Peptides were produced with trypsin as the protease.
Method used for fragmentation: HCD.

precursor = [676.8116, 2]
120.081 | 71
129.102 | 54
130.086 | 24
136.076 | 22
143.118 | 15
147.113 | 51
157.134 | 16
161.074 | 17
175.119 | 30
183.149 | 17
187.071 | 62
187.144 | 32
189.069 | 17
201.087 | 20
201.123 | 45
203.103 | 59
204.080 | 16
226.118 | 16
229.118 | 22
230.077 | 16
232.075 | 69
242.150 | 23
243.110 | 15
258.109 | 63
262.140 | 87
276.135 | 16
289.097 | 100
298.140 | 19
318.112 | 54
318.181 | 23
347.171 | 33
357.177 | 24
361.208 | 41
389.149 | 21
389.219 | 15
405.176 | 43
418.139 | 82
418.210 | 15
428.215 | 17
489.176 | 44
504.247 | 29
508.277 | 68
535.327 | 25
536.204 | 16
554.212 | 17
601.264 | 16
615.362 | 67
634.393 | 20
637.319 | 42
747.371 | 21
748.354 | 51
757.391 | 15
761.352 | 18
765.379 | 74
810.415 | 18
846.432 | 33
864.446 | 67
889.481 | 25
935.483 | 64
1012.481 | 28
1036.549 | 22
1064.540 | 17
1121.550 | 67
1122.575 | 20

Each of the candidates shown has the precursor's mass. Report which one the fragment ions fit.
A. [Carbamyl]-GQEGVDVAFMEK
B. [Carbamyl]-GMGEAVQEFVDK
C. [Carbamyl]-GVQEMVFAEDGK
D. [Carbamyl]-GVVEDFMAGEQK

[Carbamyl]-GMGEAVQEFVDK, candidate B. Counting the matched b and y ions gives 1 for A, 13 for B, 2 for C and 2 for D.

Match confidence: 99%
Peak labels: 147.113 y1; 262.140 y2; 361.208 y3; 508.277 y4; 637.319 y5; 765.379 y6; 864.446 y7; 935.483 y8; 1121.550 y10; 232.075 b2; 289.097 b3; 418.139 b4; 489.176 b5; 129.102 y1-H2O; 130.086 y1-NH3; 747.371 y6-H2O; 748.354 y6-NH3; 846.432 y7-H2O; 204.080 a2; 161.074 internal MG-CO; 187.071 internal GE; 189.069 internal MG; 201.087 internal EA; 258.109 internal QE; 318.112 internal MGE; 357.177 internal VQE; 389.149 internal MGEA; 405.176 internal QEF; 428.215 internal EAVQ; 504.247 internal VQEF; 120.081 Imm-F